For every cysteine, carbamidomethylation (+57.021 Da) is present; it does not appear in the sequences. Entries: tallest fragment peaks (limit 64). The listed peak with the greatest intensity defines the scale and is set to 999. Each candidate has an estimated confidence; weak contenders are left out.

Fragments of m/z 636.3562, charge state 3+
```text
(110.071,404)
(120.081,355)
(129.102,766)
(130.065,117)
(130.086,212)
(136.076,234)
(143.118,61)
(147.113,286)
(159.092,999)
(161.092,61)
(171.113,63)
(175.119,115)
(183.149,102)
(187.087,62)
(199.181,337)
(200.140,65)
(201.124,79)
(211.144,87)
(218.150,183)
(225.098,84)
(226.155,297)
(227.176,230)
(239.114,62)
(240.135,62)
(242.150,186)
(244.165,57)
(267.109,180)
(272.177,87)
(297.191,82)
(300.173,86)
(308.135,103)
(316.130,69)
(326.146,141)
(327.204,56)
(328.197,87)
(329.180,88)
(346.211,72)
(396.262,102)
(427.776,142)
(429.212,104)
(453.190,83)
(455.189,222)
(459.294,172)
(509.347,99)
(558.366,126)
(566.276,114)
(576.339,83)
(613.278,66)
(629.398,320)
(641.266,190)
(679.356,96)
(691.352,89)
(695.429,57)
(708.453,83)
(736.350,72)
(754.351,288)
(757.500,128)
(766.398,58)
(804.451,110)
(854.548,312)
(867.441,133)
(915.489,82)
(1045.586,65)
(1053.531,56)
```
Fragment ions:
159.092 → W immonium
129.102 → y1-H2O+
110.071 → H immonium
199.181 → internal LL-CO
629.398 → y6+
854.548 → y8+
226.155 → internal PK
754.351 → b6+
147.113 → y1+
227.176 → internal LL
455.189 → b4+
130.086 → y1-NH3+
641.266 → b5+
242.150 → internal LQ
218.150 → y2+
267.109 → internal HE
459.294 → y4+
427.776 → y8++
326.146 → b3+
867.441 → b7+
757.500 → y7+
558.366 → y5+
566.276 → internal HEWL
429.212 → internal EWL
308.135 → b3-H2O+
396.262 → internal PKAV
509.347 → internal PKAVL
329.180 → y3-NH3+
272.177 → internal WL-CO
328.197 → y3-H2O+
300.173 → internal WL
225.098 → internal SH
453.190 → internal HEW
297.191 → internal PKA
201.124 → y2-NH3+
346.211 → y3+
736.350 → b6-H2O+
316.130 → internal EW
613.278 → a5+
200.140 → y2-H2O+
171.113 → internal AV
239.114 → internal HE-CO
143.118 → internal AV-CO
161.092 → a2+
1053.531 → b8+
Top candidate: TSHEWLLWPKAVLQAK (99%)
Modifications: none
Formula: C91H139N23O22
Precursor mass error: +0.1 ppm
Neutral mass: 1906.047 Da
Residues the ladder does not order: T1-H3

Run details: Recorded for this sample: run type: standard. For these spectra the fragmentation method was HCD. The sample consists of synthetic peptides.